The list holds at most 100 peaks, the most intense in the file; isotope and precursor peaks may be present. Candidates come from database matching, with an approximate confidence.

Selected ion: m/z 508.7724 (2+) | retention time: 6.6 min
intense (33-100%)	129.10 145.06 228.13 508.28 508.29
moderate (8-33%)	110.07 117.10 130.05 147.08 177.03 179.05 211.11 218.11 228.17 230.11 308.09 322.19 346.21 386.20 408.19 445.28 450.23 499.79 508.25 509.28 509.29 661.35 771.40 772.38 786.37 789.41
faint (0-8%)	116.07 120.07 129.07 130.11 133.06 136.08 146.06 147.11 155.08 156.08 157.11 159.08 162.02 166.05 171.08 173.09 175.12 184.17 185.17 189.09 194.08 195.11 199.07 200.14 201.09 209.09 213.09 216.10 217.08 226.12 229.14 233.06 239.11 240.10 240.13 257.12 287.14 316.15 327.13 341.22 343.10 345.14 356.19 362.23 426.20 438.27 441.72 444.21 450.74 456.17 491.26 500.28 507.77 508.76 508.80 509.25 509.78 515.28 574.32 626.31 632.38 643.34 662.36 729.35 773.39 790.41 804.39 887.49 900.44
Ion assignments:
| m/z | ion |
|---|---|
| 147.08 | y1 |
| 218.11 | y2 |
| 346.21 | y3 |
| 445.28 | y4 |
| 574.32 | y5 |
| 661.35 | y6 |
| 789.41 | y7 |
| 228.13 | b2 |
| 356.19 | b3 |
| 129.07 | y1-18 |
| 130.05 | y1-17 |
| 201.09 | y2-17 |
| 643.34 | y6-18 |
| 771.40 | y7-18 |
| 772.38 | y7-17 |
| 386.20 | y7-18^2+ |
| 900.44 | y8-17 |
| 450.23 | y8-18^2+ |
| 211.11 | b2-17 |
| 426.20 | b4-17 |
| 200.14 | a2 |
| 316.15 | internal SEV |
| 327.13 | internal QSE-18 |
| 345.14 | internal QSE |
| 444.21 | internal QSEV |
| 229.14 | b2 isotope |
| 450.74 | y8-18^2+ isotope |
| 662.36 | y6 isotope |
| 773.39 | y7-17 isotope |
| 790.41 | y7 isotope |
Leading candidate: VQQSEVKAQ
ID confidence: very high
Error: +0.4 ppm | Matched intensity: 32%

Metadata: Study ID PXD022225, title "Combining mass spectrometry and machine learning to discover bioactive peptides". The analysed material came from Mus musculus. No protease was used to prepare these peptides. Fragmentation used: HCD.